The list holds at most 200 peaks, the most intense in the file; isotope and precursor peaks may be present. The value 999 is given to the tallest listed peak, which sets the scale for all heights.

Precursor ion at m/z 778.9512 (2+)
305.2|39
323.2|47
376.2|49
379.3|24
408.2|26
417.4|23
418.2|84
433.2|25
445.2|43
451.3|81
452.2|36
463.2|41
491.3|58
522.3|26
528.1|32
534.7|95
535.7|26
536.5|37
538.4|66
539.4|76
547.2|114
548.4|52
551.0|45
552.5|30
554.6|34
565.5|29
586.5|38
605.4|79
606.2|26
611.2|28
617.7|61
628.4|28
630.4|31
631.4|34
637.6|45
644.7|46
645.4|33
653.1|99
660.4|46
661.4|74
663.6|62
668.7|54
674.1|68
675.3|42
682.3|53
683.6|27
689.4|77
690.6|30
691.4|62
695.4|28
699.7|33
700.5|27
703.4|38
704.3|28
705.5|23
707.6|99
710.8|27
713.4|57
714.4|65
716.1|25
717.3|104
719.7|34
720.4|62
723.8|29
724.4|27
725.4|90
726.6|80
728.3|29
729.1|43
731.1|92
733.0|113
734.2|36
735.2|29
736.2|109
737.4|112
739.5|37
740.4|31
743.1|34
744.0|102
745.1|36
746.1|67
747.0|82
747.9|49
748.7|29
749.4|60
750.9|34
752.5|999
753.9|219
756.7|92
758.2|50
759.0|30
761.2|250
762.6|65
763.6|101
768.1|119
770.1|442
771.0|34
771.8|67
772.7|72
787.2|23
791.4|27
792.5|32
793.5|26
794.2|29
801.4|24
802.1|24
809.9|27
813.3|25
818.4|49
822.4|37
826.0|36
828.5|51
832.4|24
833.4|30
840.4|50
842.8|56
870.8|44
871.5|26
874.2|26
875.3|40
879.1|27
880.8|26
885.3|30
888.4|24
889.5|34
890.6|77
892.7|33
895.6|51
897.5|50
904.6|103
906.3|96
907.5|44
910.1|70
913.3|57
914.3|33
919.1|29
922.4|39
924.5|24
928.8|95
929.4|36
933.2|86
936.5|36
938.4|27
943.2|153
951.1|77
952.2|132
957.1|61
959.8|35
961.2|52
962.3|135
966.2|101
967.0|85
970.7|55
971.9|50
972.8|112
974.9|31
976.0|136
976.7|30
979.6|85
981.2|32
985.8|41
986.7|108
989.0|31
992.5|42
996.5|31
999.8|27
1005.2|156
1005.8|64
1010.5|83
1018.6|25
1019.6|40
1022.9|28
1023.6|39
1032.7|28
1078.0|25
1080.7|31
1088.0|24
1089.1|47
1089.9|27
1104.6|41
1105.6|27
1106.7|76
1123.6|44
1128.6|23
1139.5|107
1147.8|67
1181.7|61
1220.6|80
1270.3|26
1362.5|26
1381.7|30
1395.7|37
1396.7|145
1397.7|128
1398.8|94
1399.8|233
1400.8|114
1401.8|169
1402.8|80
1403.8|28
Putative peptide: [+304.2071]-ASAALGEAMK[+304.2071] (prob. 0.90)
Modifications: a TMTpro tag on the N-terminus and a TMTpro tag on K10
Elemental formula: C55[13C]14H119N13[15N]4O20S
Monoisotopic mass: 1555.8889 Da
Mass error: -0.7 ppm
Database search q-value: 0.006
Organism: Homo sapiens
Peak annotations: [(451.3, "y(1)"), (605.4, "b(4)"), (606.2, "b(4) 13C"), (770.1, "precursor-H2O(2+)"), (904.6, "b(7)"), (1023.6, "y(7)"), (1106.7, "b(9)")]

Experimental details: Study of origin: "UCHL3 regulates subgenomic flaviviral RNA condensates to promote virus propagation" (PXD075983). The sample under study is from Homo sapiens. The study asks which host proteins associate with Zika virus subgenomic flaviviral RNA (sfRNA) during infection. HEK293 cells expressing a BoxB-tagged sfRNA or a control RNA motif together with the BASU biotin ligase were infected with Zika virus or mock-infected, and biotinylated proteins were captured on streptavidin and quantified by isobaric-labelled LC-MS/MS. Recorded for this sample: strain: HEK293; material: streptavidin pulldown of cell lysate; extract: biotinylated proteins (BASU proximity labelling, streptavidin enrichment); mixed conditions: ZIKV sfRNA-BoxB or control RNA motif, Zika virus or mock infection. Protein digestion was performed with trypsin. Run on Q Exactive HF, fragmented with CID. Expect fragment mass errors of up to 0.5 m/z.